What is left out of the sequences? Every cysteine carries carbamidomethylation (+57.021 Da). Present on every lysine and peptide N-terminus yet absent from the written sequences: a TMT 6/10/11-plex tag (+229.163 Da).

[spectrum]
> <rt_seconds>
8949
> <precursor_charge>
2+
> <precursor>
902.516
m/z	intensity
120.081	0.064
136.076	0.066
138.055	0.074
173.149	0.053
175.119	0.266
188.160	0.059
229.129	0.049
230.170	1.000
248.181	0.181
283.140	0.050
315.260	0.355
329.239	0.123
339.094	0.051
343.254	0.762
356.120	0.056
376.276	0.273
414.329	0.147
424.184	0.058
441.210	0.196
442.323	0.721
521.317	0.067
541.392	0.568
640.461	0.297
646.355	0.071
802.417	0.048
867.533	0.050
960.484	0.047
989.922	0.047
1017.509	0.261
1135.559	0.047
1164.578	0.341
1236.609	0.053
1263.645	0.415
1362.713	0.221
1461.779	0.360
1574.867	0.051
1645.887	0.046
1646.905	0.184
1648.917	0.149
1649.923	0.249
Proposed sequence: LVVVFGGTGAQGGSVAR (confidence 99%)
Chemical formula: C77[13C]4H135N22[15N]O23
Calculated mass: 1803.0206 Da
Bond coverage: 8 of 16
Protein: NmrA-like family domain-containing protein 1 (NMRAL1, Q9HBL8)
Protein's organism: Homo sapiens
Stretches of unproven order: G7-T8, G9-A16
Annotation:
intact tag: 230.17
b1: 343.25
b2: 442.32
b3: 541.39
y14: 1263.65
y16: 1461.78
a1: 315.26
y13: 1164.58
b4: 640.46
y1: 175.12
y12: 1017.51
y15: 1362.71
a2: 414.33
immonium F: 120.08
y2-NH3: 229.13
y9: 802.42
y11: 960.48

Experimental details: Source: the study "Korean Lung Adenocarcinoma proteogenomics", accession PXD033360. Sample from Homo sapiens. Cryo-pulverized tissue lysed in 8 M urea, reduced, alkylated, LysC/trypsin digested, TMT 10-plex labelled, high-pH reversed-phase fractionated (24 fractions), nanoLC C18 50 cm, 180 min gradient, Q Exactive DDA HCD. Recorded for this sample: material: lung tissue; clinical group: never-smoker lung adenocarcinoma without EGFR or ALK alteration; extract: tryptic peptides, high-pH reversed-phase fraction, global proteome; fraction: 5. Protein cleavage by trypsin. Recorded with HCD fragmentation (instrument: Q Exactive).